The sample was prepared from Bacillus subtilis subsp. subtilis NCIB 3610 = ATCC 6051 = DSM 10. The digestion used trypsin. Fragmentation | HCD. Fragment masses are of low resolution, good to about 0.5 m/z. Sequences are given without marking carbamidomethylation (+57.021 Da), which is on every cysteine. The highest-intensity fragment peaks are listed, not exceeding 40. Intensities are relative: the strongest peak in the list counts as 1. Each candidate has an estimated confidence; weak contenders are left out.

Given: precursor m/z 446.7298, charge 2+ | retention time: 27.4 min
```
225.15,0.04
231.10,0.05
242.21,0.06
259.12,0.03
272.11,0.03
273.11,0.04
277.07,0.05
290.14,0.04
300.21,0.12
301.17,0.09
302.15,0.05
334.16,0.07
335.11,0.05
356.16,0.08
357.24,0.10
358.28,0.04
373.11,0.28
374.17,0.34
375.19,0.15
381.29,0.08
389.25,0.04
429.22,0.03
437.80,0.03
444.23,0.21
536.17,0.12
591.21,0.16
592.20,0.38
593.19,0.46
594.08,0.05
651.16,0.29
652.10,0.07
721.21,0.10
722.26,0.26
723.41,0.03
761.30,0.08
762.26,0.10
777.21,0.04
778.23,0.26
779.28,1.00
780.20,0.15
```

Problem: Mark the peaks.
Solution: 290.14 y2+ | 389.25 y3+ | 536.17 y4+ | 651.16 y5+ | 779.28 y6+ | 242.21 b2+ | 357.24 b3+ | 272.11 y2-H2O+ | 273.11 y2-NH3+ | 761.30 y6-H2O+ | 762.26 y6-NH3+ | 225.15 b2-NH3+ | 437.80 prec-H2O++ | 652.10 y5+ isotope | 780.20 y6+ isotope

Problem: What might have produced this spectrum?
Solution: LQDFVDR
Chance of being right: 98%
Next best: nothing close

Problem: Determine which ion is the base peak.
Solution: The ion y6+ gives the peak at m/z 779.28; it corresponds to the last 6 residues (QDFVDR), charge 1+.